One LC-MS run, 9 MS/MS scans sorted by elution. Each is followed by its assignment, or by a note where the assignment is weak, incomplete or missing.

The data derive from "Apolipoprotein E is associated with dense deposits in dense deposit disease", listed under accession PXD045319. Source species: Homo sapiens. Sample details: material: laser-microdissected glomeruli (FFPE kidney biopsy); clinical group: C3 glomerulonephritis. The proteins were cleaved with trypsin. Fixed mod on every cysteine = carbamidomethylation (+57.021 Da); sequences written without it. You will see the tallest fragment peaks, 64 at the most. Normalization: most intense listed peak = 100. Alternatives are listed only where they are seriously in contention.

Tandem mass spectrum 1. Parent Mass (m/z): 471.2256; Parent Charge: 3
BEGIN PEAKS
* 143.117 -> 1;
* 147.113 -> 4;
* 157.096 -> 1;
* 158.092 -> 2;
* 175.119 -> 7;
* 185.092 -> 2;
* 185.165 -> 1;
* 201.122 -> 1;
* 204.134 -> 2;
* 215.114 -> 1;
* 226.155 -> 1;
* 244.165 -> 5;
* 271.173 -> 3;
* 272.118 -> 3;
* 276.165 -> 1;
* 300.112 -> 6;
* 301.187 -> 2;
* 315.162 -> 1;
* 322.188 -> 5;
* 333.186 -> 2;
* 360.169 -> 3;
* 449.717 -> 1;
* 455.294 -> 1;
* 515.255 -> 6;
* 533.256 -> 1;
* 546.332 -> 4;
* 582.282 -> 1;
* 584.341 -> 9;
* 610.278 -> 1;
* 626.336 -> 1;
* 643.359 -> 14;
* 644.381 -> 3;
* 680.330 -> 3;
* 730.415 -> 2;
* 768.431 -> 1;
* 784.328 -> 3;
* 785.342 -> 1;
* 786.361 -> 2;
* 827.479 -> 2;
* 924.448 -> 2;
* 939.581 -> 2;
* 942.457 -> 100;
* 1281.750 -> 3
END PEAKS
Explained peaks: 175.119 -> y1 | 515.255 -> y4 | 360.169 -> b3 | 784.328 -> b7 | 158.092 -> y1-NH3 | 610.278 -> b11-H2O++
Top candidate: K[Methyl]GCPPDDIENPR
ID confidence: 40%
Also possible: something unlisted (60%)

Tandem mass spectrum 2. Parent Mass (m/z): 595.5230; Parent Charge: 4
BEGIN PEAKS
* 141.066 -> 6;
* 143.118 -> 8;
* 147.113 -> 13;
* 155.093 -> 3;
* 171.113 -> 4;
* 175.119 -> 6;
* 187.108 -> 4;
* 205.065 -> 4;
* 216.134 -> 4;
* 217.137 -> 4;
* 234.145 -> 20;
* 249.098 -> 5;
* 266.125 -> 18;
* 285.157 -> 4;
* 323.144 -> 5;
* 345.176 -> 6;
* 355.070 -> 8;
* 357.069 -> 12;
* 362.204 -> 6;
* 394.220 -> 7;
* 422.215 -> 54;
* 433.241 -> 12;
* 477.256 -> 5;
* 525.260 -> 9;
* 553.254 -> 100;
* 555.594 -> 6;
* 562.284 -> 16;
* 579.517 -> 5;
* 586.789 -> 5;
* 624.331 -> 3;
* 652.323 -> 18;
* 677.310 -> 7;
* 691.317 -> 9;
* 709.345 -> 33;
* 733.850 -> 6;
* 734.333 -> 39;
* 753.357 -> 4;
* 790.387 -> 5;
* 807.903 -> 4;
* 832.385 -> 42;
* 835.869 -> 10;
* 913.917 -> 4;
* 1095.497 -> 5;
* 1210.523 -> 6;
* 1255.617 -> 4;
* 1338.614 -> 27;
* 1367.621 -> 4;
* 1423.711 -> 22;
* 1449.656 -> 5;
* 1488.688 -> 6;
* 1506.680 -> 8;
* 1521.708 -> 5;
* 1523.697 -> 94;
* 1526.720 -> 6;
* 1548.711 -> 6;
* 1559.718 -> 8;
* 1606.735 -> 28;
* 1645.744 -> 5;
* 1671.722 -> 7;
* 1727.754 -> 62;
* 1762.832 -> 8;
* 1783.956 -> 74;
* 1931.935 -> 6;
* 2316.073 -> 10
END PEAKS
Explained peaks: 147.113 -> y1 | 234.145 -> y2 | 362.204 -> y3 | 433.241 -> y4 | 562.284 -> y5 | 677.310 -> y6 | 734.333 -> y7 | 835.869 -> y15++ | 1727.754 -> y16 | 913.917 -> y17++ | 266.125 -> b2 | 323.144 -> b3 | 422.215 -> b4 | 553.254 -> b5 | 652.323 -> b6 | 709.345 -> b7 | 1645.744 -> b15 | 216.134 -> y2-H2O | 345.176 -> y3-NH3 | 249.098 -> b2-NH3 | 394.220 -> a4 | 525.260 -> a5 | 624.331 -> a6 | 285.157 -> internal-QK[Formyl]
Top candidate: HQGVMVGMGQK[Formyl]DSYVGDEAQSK
ID confidence: 65%
Also possible: HQGVMVGMGQKDS[Formyl]YVGDEAQSK (20%); something unlisted (15%)
Same sequence; the site is what is uncertain.

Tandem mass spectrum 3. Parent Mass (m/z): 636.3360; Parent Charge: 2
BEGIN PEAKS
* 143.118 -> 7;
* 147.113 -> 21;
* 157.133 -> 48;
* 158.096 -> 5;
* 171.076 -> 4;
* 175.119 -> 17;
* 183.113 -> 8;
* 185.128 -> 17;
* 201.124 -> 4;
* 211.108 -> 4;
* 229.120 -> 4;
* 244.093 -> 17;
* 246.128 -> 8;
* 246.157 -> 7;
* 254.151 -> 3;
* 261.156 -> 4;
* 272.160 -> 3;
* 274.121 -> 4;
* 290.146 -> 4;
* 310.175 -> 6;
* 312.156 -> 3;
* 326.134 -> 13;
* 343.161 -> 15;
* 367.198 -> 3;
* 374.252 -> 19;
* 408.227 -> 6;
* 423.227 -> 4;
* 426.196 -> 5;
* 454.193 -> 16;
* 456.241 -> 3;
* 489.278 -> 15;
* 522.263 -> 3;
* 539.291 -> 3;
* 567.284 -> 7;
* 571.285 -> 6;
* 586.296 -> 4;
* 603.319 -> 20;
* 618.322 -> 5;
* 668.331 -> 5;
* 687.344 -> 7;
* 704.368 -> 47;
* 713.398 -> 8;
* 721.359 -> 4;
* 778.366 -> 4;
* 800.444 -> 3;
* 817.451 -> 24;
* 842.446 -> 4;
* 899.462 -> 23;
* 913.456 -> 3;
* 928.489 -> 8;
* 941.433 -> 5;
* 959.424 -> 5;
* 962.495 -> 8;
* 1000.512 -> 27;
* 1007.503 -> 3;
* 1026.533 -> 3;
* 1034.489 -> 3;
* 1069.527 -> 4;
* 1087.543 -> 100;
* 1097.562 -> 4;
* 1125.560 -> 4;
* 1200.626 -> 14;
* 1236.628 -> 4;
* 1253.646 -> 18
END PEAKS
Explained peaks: 147.113 -> y1 | 310.175 -> y2 | 367.198 -> y3 | 571.285 -> y5 | 713.398 -> y6 | 842.446 -> y7 | 899.462 -> y8 | 1000.512 -> y9 | 1087.543 -> y10 | 1200.626 -> y11 | 185.128 -> b2 | 272.160 -> b3 | 962.495 -> b10 | 1125.560 -> b11 | 1069.527 -> y10-H2O | 254.151 -> b3-H2O | 157.133 -> a2 | 1097.562 -> a11 | 183.113 -> internal-LS-H2O | 201.124 -> internal-LS
Top candidate: ALSTGEK[Methyl]GFGYK
ID confidence: 90%
Theoretical neutral mass: 1270.6558 Da; Species: Homo sapiens

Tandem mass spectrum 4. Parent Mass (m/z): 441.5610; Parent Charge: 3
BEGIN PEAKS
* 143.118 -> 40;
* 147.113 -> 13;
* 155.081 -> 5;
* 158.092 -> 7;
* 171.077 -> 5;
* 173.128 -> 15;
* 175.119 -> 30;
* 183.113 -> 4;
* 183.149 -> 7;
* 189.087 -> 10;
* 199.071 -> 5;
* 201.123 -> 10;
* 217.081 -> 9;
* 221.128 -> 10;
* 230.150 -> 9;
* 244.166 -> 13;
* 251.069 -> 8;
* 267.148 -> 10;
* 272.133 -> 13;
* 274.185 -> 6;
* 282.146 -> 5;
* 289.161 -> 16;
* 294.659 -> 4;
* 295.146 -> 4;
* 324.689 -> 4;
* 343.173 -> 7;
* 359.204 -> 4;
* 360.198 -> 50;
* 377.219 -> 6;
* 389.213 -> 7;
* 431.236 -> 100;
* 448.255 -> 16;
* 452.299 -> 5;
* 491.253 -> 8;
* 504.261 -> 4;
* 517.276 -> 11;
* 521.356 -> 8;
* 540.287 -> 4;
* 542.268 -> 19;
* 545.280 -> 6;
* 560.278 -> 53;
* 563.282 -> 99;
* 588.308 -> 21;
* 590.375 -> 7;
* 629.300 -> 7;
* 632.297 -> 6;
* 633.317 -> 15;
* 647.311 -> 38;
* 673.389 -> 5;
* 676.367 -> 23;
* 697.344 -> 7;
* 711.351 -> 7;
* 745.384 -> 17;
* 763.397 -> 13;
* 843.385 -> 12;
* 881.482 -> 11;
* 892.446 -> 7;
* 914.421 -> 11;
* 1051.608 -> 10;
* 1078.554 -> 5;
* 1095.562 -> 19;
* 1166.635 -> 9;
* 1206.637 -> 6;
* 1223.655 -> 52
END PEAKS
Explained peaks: 175.119 -> y1 | 289.161 -> y2 | 360.198 -> y3 | 431.236 -> y4 | 560.278 -> y5 | 647.311 -> y6 | 230.150 -> b2 | 377.219 -> b3 | 448.255 -> b4 | 563.282 -> b5 | 282.146 -> b5++ | 676.367 -> b6 | 763.397 -> b7 | 892.446 -> b8 | 158.092 -> y1-NH3 | 272.133 -> y2-NH3 | 343.173 -> y3-NH3 | 542.268 -> y5-H2O | 629.300 -> y6-H2O | 359.204 -> b3-H2O | 745.384 -> b7-H2O | 173.128 -> internal-LS-CO | 183.113 -> internal-LS-H2O | 189.087 -> internal-SE-CO | 199.071 -> internal-SE-H2O | 201.123 -> internal-LS | 217.081 -> internal-SE
Top candidate: SK[Methyl]FADLSEAANR
ID confidence: 85%
Also possible: something unlisted (15%)
Theoretical neutral mass: 1321.6626 Da; Species: Homo sapiens

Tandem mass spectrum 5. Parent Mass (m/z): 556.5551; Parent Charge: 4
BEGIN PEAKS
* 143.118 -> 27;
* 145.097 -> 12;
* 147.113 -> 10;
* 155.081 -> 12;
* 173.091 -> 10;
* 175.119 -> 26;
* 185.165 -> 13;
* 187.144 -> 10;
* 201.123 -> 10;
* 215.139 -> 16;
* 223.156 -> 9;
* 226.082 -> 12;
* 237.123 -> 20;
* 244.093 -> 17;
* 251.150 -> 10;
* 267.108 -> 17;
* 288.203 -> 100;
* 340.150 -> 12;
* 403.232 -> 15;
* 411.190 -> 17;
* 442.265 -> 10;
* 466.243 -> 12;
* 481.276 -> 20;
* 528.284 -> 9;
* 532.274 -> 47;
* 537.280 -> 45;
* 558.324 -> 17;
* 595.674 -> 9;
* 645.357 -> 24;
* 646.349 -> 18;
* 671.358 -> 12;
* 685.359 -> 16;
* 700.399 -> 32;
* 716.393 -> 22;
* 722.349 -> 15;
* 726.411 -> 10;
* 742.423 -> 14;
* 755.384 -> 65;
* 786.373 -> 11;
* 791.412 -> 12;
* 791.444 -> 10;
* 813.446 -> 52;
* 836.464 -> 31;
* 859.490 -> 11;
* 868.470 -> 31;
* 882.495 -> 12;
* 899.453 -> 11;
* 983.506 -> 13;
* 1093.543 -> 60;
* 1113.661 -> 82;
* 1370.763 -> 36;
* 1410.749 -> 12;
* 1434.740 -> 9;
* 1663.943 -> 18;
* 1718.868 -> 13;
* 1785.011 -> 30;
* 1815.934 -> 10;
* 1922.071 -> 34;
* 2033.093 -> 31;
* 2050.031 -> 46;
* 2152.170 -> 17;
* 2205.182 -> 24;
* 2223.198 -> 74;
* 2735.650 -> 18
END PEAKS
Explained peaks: 175.119 -> y1 | 288.203 -> y2 | 403.232 -> y3 | 532.274 -> y4 | 645.357 -> y5 | 716.393 -> y6 | 813.446 -> y7 | 1370.763 -> y12 | 742.423 -> y13++ | 836.464 -> y15++ | 1785.011 -> y16 | 595.674 -> y16+++ | 1922.071 -> y17 | 481.276 -> y17++++ | 2152.170 -> y19 | 173.091 -> b2 | 1410.749 -> b13 | 2033.093 -> y18-H2O | 155.081 -> b2-H2O | 722.349 -> b7-H2O | 145.097 -> a2 | 2223.198 -> precursor
Top candidate: ATEHLSTLSEKAK[Methyl]PALEDLR
ID confidence: 40%
Also possible: ATEHLSTLSEK[Methyl]AKPALEDLR (40%); ATEHLSTLSE[Methyl]KAKPALEDLR (5%)
Same sequence; the site is what is uncertain.
Species: Homo sapiens

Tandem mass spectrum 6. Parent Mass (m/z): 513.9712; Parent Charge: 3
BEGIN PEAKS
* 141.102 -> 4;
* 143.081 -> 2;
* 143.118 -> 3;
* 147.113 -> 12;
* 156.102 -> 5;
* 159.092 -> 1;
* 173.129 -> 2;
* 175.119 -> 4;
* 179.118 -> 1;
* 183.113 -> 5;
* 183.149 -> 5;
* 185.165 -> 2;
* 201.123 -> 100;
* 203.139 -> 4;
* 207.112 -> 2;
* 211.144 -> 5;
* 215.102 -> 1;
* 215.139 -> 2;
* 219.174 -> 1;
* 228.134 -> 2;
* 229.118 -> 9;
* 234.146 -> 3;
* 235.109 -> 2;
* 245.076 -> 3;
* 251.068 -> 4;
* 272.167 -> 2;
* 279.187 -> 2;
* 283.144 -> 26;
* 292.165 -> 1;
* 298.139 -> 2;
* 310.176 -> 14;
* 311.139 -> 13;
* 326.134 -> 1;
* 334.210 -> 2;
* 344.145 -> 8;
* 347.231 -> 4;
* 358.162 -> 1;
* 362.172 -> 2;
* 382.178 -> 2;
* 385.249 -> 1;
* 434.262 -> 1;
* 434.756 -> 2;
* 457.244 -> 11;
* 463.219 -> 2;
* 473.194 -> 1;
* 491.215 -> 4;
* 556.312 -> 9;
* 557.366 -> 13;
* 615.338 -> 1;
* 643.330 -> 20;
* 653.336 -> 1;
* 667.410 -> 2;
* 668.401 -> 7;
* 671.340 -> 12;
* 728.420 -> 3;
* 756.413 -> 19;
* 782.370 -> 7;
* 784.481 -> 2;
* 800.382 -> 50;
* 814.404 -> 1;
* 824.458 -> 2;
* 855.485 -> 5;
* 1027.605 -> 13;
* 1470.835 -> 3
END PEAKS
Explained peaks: 147.113 -> y1 | 234.146 -> y2 | 347.231 -> y3 | 557.366 -> y5 | 279.187 -> y5++ | 385.249 -> b3 | 643.330 -> b5 | 756.413 -> b6 | 855.485 -> b7 | 667.410 -> y6-H2O | 668.401 -> y6-NH3 | 334.210 -> y6-H2O++ | 615.338 -> a5 | 728.420 -> a6
Top candidate: K[Methyl]ELEEIVQPIISK
ID confidence: 85%
Also possible: something unlisted (15%)
Theoretical neutral mass: 1538.8920 Da; Species: Homo sapiens

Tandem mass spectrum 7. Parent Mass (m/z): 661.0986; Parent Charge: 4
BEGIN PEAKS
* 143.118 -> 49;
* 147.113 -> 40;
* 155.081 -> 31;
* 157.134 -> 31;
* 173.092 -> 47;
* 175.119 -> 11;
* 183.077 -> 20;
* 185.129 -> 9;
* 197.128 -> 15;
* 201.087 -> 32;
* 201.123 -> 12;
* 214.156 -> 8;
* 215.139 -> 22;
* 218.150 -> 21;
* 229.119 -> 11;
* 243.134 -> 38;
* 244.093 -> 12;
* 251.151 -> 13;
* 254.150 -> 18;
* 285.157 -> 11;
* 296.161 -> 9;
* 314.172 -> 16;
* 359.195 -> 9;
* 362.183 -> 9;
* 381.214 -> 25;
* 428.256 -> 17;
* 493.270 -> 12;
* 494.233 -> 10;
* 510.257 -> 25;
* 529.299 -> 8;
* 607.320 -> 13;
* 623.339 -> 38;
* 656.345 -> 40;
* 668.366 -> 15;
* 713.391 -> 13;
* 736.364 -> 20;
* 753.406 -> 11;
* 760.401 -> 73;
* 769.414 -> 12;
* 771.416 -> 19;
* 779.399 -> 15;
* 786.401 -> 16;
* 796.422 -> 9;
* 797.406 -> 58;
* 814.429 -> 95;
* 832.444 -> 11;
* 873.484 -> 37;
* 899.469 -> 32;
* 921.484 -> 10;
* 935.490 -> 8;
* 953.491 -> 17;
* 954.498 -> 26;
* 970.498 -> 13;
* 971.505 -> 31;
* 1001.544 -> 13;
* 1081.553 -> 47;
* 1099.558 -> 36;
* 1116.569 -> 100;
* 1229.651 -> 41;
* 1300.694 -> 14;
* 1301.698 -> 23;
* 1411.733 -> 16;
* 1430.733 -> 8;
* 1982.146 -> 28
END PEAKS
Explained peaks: 147.113 -> y1 | 218.150 -> y2 | 381.214 -> y3 | 510.257 -> y4 | 623.339 -> y5 | 760.401 -> y6 | 873.484 -> y7 | 1001.544 -> y8 | 1116.569 -> y9 | 1229.651 -> y10 | 1300.694 -> y11 | 814.429 -> y20+++ | 201.087 -> b2 | 314.172 -> b3 | 971.505 -> b8 | 1099.558 -> b9 | 201.123 -> y2-NH3 | 1411.733 -> y12-H2O | 183.077 -> b2-H2O | 296.161 -> b3-H2O | 953.491 -> b8-H2O | 1081.553 -> b9-H2O | 173.092 -> a2 | 157.134 -> internal-AL-CO | 185.129 -> internal-AL | 215.139 -> internal-LE-CO | 229.119 -> internal-ID | 243.134 -> internal-LE | 244.093 -> internal-DQ | 251.151 -> internal-LH | 359.195 -> internal-EKT | 494.233 -> internal-DQLH | 529.299 -> internal-KTEK[Acetyl] | 143.118 -> K(ac) immonium | 1301.698 -> y11 isotope
Top candidate: EALEKTEK[Acetyl]QLEAIDQLHLEYAK
ID confidence: 85%
Also possible: something unlisted (15%)
Theoretical neutral mass: 2640.3647 Da; Species: Homo sapiens

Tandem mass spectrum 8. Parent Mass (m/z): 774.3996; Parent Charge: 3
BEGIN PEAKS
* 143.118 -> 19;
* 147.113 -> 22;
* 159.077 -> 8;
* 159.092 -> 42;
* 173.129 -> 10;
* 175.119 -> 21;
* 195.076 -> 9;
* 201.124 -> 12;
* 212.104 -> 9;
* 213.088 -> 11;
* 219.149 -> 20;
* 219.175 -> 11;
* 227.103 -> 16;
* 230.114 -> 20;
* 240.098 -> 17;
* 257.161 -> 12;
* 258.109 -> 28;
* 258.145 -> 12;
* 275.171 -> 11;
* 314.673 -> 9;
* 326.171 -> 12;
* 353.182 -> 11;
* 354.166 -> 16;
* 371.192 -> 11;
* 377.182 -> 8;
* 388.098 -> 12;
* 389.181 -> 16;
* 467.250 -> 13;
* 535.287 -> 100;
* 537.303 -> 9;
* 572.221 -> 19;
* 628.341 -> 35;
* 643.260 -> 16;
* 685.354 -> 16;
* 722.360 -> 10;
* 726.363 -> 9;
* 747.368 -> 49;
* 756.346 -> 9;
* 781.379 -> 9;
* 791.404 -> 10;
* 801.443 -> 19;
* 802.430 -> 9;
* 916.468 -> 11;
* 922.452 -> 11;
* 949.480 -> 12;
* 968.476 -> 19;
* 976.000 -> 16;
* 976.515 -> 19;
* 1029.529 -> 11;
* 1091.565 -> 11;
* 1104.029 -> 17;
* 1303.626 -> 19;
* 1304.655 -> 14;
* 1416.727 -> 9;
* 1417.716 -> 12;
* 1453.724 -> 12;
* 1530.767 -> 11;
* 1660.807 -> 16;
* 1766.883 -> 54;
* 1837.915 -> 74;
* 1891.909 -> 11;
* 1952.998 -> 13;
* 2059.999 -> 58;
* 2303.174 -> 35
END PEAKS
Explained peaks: 147.113 -> y1 | 275.171 -> y2 | 535.287 -> y4 | 747.368 -> y6 | 1453.724 -> y12 | 1766.883 -> y15 | 1837.915 -> y16 | 976.000 -> y17++ | 258.109 -> b2 | 371.192 -> b3 | 257.161 -> y2-H2O | 258.145 -> y2-NH3 | 240.098 -> b2-H2O | 353.182 -> b3-H2O | 354.166 -> b3-NH3 | 467.250 -> b4-NH3 | 537.303 -> b5-H2O | 230.114 -> a2 | 213.088 -> internal-PD | 326.171 -> internal-LPD | 389.181 -> internal-PYQ
Top candidate: QEILAALEK[Methyl]GCSFLPDPYQK
ID confidence: 35%
Also possible: something unlisted (65%)

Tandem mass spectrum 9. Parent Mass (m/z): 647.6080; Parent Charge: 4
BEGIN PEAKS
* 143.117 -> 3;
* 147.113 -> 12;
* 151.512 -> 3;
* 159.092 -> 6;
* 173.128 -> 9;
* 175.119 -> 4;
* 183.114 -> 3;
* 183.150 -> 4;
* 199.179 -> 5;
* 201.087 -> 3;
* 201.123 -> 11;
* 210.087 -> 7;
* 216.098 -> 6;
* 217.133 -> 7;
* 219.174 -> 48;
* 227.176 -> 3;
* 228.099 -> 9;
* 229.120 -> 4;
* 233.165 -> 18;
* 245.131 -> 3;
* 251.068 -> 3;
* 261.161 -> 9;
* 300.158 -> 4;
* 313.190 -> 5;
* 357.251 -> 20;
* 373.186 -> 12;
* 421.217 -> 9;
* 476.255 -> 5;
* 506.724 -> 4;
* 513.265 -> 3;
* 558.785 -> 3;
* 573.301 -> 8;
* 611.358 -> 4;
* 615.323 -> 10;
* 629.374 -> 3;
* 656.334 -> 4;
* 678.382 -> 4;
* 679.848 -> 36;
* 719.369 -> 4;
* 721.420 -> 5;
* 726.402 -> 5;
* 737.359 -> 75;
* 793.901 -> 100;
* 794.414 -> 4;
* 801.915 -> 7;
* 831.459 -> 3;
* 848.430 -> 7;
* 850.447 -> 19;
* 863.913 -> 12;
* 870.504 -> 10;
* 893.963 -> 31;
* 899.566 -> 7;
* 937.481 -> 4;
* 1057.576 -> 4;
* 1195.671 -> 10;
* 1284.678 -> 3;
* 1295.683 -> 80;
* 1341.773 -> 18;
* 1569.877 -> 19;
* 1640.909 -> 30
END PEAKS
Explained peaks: 147.113 -> y1 | 357.251 -> y3 | 899.566 -> y8 | 1341.773 -> y12 | 1569.877 -> y14 | 1640.909 -> y15 | 870.504 -> y16++ | 261.161 -> b2 | 476.255 -> b4 | 573.301 -> b5 | 848.430 -> b7 | 233.165 -> a2 | 300.158 -> internal-VAE | 373.186 -> internal-QPF
Top candidate: FLSQPFQVAEVFTGHMGK[Methyl]LVPLK
ID confidence: 35%
Also possible: something unlisted (65%)